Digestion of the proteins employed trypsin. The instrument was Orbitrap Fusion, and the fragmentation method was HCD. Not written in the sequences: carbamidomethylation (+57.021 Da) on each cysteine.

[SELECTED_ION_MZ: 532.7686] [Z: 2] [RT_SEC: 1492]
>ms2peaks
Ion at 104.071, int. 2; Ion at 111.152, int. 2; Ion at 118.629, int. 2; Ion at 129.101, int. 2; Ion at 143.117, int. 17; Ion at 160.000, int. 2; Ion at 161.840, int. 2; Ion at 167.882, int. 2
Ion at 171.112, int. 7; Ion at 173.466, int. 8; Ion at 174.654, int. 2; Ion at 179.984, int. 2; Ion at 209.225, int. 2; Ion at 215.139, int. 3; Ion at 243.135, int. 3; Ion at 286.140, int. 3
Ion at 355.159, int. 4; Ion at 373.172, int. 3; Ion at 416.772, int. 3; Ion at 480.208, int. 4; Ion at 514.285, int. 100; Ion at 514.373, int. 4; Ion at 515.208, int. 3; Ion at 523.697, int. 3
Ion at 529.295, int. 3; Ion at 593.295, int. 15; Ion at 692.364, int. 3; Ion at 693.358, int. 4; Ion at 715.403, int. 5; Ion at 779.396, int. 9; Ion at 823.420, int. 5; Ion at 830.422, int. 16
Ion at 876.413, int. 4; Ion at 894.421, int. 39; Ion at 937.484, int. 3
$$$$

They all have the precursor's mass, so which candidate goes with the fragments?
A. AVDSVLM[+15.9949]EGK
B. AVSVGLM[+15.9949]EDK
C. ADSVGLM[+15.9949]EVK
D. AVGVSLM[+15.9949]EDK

A = AVDSVLM[+15.9949]EGK. A count of matched b and y ions gives 8 for A, 2 for B, 2 for C and 2 for D.

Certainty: secure
Identified fragments: {"480.208": "y4", "593.295": "y5", "692.364": "y6", "779.396": "y7", "894.421": "y8", "171.112": "b2", "286.140": "b3", "373.172": "b4", "129.101": "y1-18", "529.295": "y5-64", "830.422": "y8-64", "876.413": "y8-18", "355.159": "b4-18", "143.117": "a2"}